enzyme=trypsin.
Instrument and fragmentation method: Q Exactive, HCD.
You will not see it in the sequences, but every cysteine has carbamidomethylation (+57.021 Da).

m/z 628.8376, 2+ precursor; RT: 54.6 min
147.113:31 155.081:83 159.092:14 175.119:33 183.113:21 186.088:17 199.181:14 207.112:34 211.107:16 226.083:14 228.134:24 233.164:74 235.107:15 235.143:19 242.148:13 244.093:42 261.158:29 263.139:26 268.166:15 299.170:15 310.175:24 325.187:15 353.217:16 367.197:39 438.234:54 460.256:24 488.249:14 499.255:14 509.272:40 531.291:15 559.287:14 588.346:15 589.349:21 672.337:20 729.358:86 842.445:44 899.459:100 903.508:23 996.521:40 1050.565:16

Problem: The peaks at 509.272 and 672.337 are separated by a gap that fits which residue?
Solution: A gap of 163.065 fits tyrosine (Y), residue mass 163.063.

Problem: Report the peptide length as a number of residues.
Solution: Residues: 12.

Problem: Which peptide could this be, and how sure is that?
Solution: LFPGLGYAAGYK
Match probability: 99%
Other contenders: nothing close

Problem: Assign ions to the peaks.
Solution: y1 147.113, internal-PG 155.081, internal-YA-CO 207.112, internal-GLG 228.134, a2 233.164, internal-YA 235.107, b2 261.158, internal-PGL 268.166, y2 310.175, internal-PGLG 325.187, y3 367.197, y4 438.234, internal-PGLGY 488.249, y5 509.272, internal-PGLGYA 559.287, y6 672.337, y7 729.358, y8 842.445, y9 899.459, y10 996.521